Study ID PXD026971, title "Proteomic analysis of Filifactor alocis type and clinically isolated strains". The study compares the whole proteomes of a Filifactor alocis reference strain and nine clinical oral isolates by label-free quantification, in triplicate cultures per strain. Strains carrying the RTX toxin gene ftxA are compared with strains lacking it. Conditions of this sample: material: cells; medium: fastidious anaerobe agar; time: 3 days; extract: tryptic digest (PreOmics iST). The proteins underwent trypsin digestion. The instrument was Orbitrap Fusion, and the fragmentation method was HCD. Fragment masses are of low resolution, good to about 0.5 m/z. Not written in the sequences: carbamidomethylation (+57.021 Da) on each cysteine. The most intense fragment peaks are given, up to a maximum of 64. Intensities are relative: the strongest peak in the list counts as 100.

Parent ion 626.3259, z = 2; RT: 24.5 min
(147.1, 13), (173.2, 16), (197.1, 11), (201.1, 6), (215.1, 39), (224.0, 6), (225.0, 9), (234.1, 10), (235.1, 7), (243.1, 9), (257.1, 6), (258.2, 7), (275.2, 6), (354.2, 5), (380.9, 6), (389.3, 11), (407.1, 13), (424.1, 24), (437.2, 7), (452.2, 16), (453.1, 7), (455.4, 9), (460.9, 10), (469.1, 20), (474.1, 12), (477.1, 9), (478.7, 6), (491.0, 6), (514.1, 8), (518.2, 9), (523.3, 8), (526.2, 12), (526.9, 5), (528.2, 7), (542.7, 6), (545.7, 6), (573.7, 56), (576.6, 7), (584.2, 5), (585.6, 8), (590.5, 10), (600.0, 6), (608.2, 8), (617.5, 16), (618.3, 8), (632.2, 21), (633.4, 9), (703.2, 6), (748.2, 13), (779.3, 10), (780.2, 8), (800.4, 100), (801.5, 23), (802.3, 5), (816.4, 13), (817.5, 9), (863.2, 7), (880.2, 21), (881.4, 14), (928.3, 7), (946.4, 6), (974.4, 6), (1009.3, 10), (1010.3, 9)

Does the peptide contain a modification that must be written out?
None.

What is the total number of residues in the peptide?
The peptide is 11 residues long.

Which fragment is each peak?
y4	477.1
y5	590.5
y7	800.4
y9++	526.2
b2	201.1
b4	452.2
b9-NH3	946.4
a2	173.2
a4	424.1
precursor-H2O++	617.5
b4 M+1	453.1
y7 M+1	801.5

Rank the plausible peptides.
1. AENHPIISTNR	high, 98%

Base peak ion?
Peak at m/z 800.4, assigned y7: the last 7 residues (PIISTNR), charge 1+.

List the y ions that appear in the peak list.
y4, y5, y7 and y9.

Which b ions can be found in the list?
b2 and b4.

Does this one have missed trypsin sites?
Zero missed sites.